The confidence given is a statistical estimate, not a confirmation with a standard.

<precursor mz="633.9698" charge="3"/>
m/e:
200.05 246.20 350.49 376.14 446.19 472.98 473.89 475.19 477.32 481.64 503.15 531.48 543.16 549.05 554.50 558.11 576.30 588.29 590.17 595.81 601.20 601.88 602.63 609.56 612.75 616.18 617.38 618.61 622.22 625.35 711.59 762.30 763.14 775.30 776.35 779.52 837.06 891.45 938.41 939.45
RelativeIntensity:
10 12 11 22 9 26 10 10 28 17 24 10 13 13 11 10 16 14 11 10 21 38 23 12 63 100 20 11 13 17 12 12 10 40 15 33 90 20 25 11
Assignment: NLDK[TMT6plex]DM[Oxidation]YGDDLEAR
Reliability: 99%
Next best: -
Mods: a TMT 6/10/11-plex tag on K4 and oxidation on M6; Formula: C76[13C]4H127N20[15N]O30S; Precursor mass error: -0.4 ppm; Backbone bonds with an ion: 7 of 13; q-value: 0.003; Taxon: Homo sapiens; Observed mass: 1898.888 Da; Residues whose order the peaks leave open: N1-L2, G8-E12, A13-R14
Explained peaks:
| m/z | ion |
|---|---|
| 246.20 | y(2) |
| 775.30 | y(7) |
| 938.41 | y(8) |
| 543.16 | y(9)²⁺ |
| 601.20 | y(10)²⁺ |
| 779.52 | y(11)²⁺ |
| 837.06 | y(12)²⁺ |
| 554.50 | b(7)-H2O²⁺ |
| 200.05 | a(2) |
| 776.35 | y(7) iso1 |
| 939.45 | y(8) iso1 |

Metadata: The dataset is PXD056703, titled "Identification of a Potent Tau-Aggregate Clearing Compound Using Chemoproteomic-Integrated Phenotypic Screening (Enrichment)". Origin (species): Homo sapiens. The sample: strain: SH-SY5Y; material: cell lysate; extract: streptavidin enrichment of probe-labelled proteins. For digestion, trypsin was used. Fragmentation was carried out by CID, with Orbitrap Fusion Lumos as the instrument. Fragment m/z values are accurate only to about 0.5.